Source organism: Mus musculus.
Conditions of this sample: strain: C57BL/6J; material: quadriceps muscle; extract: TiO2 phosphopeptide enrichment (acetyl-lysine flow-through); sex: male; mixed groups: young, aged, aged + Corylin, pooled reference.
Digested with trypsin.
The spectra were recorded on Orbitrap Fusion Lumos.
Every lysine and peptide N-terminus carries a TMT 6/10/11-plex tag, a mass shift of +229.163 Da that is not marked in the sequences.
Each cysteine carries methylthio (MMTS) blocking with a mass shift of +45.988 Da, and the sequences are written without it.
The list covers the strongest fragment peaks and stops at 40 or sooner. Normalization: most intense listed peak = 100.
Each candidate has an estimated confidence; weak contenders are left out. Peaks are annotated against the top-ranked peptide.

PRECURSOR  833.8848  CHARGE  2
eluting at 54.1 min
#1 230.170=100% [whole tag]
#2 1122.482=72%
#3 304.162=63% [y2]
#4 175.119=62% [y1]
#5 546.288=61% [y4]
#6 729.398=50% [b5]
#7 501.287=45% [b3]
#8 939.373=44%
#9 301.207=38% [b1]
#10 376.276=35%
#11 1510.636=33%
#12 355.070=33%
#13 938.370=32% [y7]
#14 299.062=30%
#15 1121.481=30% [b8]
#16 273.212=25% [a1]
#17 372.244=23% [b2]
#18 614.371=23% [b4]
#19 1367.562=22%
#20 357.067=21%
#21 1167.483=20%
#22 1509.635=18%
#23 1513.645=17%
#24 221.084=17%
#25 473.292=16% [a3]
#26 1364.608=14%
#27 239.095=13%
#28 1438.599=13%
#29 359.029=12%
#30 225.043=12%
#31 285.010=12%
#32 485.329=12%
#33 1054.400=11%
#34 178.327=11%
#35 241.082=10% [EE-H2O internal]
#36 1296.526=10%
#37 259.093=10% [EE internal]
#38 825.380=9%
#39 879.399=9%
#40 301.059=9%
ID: AAEIDCQDIEER
Estimated confidence: 99%
Formula: C64[13C]4H112N17[15N]O26S2; Error: +0.6 ppm; Explained intensity: 53%; Cleavages seen: 8 of 11; Source protein: Spectrin beta chain, erythrocytic (Sptb, P15508); Position in protein: 1539-1550; Taxon: Mus musculus; Neutral mass: 1665.755 Da; Order taken from the database: C6-D8, I9-E10